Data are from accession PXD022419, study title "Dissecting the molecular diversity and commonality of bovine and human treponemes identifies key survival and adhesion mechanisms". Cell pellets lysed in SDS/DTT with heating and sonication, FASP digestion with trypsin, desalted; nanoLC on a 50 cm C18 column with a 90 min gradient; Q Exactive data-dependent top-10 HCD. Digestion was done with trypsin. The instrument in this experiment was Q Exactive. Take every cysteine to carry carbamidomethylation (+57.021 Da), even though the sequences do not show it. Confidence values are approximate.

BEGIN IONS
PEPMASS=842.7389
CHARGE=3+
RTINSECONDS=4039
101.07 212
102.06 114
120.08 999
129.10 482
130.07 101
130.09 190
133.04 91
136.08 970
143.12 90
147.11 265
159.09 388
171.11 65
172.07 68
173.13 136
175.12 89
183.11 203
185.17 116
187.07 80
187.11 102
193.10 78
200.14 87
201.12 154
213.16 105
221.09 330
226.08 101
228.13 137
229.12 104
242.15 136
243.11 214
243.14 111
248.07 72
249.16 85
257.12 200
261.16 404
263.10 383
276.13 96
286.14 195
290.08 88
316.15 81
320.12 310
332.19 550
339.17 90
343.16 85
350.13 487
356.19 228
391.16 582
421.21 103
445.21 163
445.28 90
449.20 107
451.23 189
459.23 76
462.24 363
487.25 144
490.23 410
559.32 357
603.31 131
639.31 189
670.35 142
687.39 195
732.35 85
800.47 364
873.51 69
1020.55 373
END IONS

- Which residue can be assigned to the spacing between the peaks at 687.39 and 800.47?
  Spacing 113.08 -> leucine or isoleucine (L/I), residue mass 113.08.

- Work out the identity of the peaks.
  120.08 → F immonium
136.08 → Y immonium
391.16 → b4
332.19 → y3
129.10 → y1-H2O
490.23 → b5
261.16 → y2
263.10 → int(FD)
1020.55 → y9
800.47 → y7
462.24 → a5
559.32 → y5
221.09 → int(GY)
320.12 → int(GFD)
147.11 → y1
356.19 → int(LQN)
243.11 → int(NQ)
101.07 → a2
183.11 → int(SI-H2O)
286.14 → int(IDG)
687.39 → y6
130.09 → y1-NH3
201.12 → int(SI)
670.35 → y6-NH3
228.13 → int(NI)
242.15 → int(LQ)
173.13 → int(SI-CO)
603.31 → b6
185.17 → int(VI-CO)
102.06 → E immonium
243.14 → int(IE)
213.16 → int(VI)
229.12 → int(ID)
276.13 → b3
133.04 → C(cam) immonium
445.28 → y4
290.08 → int(EC)
200.14 → int(NI-CO)
732.35 → b7
316.15 → int(SID)
193.10 → int(GY-CO)
248.07 → int(CS)
172.07 → int(GN)

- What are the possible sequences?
  AGFDVIECSIDGNQGYLQNIANK
Estimated probability: 99%